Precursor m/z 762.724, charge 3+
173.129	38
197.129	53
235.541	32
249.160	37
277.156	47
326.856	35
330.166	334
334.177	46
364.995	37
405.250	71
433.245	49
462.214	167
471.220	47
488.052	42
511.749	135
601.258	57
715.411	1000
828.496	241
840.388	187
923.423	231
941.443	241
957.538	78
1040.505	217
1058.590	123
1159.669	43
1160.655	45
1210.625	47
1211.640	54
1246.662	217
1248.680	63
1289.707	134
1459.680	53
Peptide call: EDRAEPAATVSTTEIPTQTLR
Probability correct: 90%
Elemental formula: C95H160N28O37; Calculated mass: 2285.1499 Da; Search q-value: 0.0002; Source protein: DnaJ homolog subfamily C member 16 (LOC113504633, A0A7E5WQ33); Protein positions: 332-352; Stretches of unproven order: E1-E5, P6-A8, S11-T12, P16-R21
Fragment matches: 462.214 [b9-18^2], 471.220 [b9^2], 511.749 [b10-18^2], 601.258 [b5], 715.411 [y6], 828.496 [y7], 840.388 [b8], 923.423 [b9-18], 941.443 [b9], 957.538 [y8], 1040.505 [b10], 1058.590 [y9], 1246.662 [y11]

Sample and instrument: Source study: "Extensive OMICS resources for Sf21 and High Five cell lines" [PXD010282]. Species listed for the study: Spodoptera frugiperda and Trichoplusia ni. Experimental condition: strain: High Five; material: cells; extract: tryptic peptides, high pH reversed-phase prefractionated; method: MaxQuant Andromeda peak list, HCD FTMS. Proteolysis: trypsin. Multiply charged fragments may be listed at their singly charged m/z, since the data were charge-deconvoluted.